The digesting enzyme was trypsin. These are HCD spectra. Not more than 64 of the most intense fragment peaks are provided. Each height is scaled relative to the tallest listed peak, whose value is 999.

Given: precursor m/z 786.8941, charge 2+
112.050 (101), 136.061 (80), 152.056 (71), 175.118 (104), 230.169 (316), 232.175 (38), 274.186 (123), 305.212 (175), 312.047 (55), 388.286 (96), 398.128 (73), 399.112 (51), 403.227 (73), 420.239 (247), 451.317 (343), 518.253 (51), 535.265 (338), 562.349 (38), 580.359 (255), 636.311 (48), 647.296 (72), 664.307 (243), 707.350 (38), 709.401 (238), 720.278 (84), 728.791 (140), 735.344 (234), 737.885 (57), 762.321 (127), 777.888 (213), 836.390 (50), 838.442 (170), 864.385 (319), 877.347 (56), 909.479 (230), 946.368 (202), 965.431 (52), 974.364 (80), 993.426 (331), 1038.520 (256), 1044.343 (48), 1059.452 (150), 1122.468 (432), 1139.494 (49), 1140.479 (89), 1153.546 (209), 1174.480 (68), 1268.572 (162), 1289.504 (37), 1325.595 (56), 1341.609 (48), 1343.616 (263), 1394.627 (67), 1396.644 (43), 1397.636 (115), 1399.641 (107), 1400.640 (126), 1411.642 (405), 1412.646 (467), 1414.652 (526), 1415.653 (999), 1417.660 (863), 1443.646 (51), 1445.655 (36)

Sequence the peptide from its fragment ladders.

The uncharged mass of the precursor at m/z 786.8941 (2+) is 1571.774 Da.

For the y series, read from the C-terminus and start from water plus a proton (19.018):
y1 451.317: +432.299 = K(+304.21)
y2 580.359: +129.042 = E
y3 709.401: +129.042 = E
y4 838.442: +129.041 = E
y5 909.479: +71.037 = A
y6 1038.520: +129.041 = E
y7 1153.546: +115.026 = D
From the last y ion to the intact peptide (MH+): 419.23 = D with the terminal +304.21

b ladder from the N-terminus, baseline proton = 1.007:
b1 420.239: +419.232 = D with the terminal +304.21
b2 535.265: +115.026 = D
b3 664.307: +129.042 = E
b4 735.344: +71.037 = A
b5 864.385: +129.041 = E
b6 993.426: +129.041 = E
b7 1122.468: +129.042 = E
Mass difference, last b ion to MH+ minus H2O: 432.30 = K(+304.21)

Match: (+304.21)-DDEAEEEK(+304.21), calculated mass 1571.781 Da.

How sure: high
What each peak is: cleaved tag 305.21, b1 420.24, y1 451.32, b2 535.27, y2-H2O 562.35, y2 580.36, a3 636.31, b3 664.31, a4 707.35, y3 709.40, b4 735.34, prec-H2O^2 777.89, a5 836.39, y4 838.44, b5 864.39, y5 909.48, a6 965.43, b6 993.43, y6 1038.52, b7 1122.47, y7 1153.55